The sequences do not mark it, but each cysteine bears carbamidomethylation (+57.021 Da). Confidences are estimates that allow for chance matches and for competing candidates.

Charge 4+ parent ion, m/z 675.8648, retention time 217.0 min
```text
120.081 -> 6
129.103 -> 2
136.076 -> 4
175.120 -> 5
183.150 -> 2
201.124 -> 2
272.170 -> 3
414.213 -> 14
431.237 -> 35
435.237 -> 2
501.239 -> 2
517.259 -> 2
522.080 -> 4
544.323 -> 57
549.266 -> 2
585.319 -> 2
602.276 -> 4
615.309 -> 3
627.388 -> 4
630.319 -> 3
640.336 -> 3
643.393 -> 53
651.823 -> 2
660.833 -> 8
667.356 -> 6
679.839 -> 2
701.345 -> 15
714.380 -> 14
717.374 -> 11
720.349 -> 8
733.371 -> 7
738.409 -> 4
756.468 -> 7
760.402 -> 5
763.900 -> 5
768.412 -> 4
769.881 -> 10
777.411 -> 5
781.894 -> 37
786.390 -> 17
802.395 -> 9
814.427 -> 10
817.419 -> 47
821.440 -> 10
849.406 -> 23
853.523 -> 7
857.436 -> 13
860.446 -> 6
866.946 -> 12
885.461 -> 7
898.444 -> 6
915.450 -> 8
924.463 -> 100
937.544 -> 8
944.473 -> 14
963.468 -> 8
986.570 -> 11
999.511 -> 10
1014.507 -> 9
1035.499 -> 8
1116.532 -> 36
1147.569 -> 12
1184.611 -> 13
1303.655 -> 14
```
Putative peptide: YIHMGVLANPSHLEAVDPLVIGQAR
Confidence: confident
Elemental formula: C121H194N34O34S
Precursor mass error: +3.1 ppm
Explained intensity: 58%
Species: Toxoplasma gondii
Measured neutral mass: 2699.430 Da
Labelled peaks: immonium Y (136.076) | y_1+ (175.120) | b_3+ (414.213) | y_4+ (431.237) | int PSHL (435.237) | y_5+ (544.323) | b_5+ (602.276) | y_6+ (643.393) | b_12-H2O++ (651.823) | b_12++ (660.833) | b_6+ (701.345) | b_13++ (717.374) | y_7+ (756.468) | b_14++ (781.894) | b_7+ (814.427) | b_15++ (817.419) | y_8+ (853.523) | b_16++ (866.946) | b_8+ (885.461) | b_17-H2O++ (915.450) | b_17++ (924.463) | b_9+ (999.511)

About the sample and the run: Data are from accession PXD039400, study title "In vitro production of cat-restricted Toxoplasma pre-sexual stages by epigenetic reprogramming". Species in the dataset: Homo sapiens and Toxoplasma gondii RH. Digested with trypsin. Run on Q Exactive HF.